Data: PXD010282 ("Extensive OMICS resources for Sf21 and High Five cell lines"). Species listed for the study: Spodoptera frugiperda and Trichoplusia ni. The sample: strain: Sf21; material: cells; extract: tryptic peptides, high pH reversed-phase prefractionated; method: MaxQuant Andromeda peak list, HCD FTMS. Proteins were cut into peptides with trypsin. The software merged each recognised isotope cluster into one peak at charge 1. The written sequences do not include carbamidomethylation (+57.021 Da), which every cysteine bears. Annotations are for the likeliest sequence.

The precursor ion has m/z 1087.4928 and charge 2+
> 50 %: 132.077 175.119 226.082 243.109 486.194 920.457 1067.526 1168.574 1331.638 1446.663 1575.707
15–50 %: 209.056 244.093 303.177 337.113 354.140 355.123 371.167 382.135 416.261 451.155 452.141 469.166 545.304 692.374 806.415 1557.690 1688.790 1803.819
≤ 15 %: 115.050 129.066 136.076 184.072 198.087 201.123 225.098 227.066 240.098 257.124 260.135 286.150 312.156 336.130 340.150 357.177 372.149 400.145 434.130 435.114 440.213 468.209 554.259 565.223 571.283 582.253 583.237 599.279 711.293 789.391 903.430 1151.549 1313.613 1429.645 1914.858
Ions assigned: 175.12 y1, 303.18 y2, 416.26 y3, 545.30 y4, 692.37 y5, 806.42 y6, 920.46 y7, 1067.53 y8, 1168.57 y9, 1331.64 y10, 1446.66 y11, 1575.71 y12, 1688.79 y13, 1803.82 y14, 243.11 b2, 371.17 b3, 486.19 b4, 599.28 b5, 286.15 y2-NH3, 789.39 y6-NH3, 903.43 y7-NH3, 1151.55 y9-NH3, 1429.65 y11-NH3, 1557.69 y12-H2O, 1914.86 y15-NH3, 225.10 b2-H2O, 226.08 b2-NH3, 354.14 b3-NH3, 469.17 b4-NH3, 582.25 b5-NH3, 711.29 b6-NH3, 571.28 a5, 244.09 internal-QD, 257.12 internal-QQ, 357.18 internal-QDI, 372.15 internal-QQD, 136.08 imm Y
Putative peptide: NQQDIEDYTFNNFEIQR (99%)
Modifications: none
Calculated monoisotopic mass: 2172.9712 Da
Error: -0.1 ppm
Intensity explained: 77%
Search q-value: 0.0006
Observed mass: 2172.971 Da
Residues the ladder does not order: N1-Q2